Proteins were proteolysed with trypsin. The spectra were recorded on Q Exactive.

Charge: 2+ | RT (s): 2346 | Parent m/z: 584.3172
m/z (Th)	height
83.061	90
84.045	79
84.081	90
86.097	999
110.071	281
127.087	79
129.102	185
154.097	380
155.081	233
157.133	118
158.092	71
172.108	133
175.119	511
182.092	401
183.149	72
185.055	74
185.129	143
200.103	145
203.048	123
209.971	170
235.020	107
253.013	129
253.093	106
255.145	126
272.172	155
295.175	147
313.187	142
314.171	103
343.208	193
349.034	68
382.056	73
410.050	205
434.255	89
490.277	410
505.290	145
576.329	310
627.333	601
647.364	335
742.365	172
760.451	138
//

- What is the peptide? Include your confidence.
  QALIDHFAPR - very strong, 99%

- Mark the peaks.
  86.097 (L/I immonium), 627.333 (y5), 175.119 (y1), 490.277 (y4), 182.092 (b2-H2O), 110.071 (H immonium), 343.208 (y3), 742.365 (y6), 272.172 (y2), 295.175 (b3-H2O), 200.103 (b2), 185.129 (int. AL), 313.187 (b3), 172.108 (a2), 255.145 (y2-NH3), 157.133 (int. AL-CO), 253.093 (int. DH), 314.171 (y5 2+), 84.045 (Q-NH3 immonium), 158.092 (y1-NH3)

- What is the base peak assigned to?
  The peak at m/z 86.097 is L/I immonium: the immonium ion of leucine or isoleucine.

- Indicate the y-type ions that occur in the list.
  y1, y2, y3, y4, y5 and y6.

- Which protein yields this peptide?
  Histidine--tRNA ligase (hisS, A0A0B6AK36), residues 178 to 187.

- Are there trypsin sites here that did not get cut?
  No missed cleavages.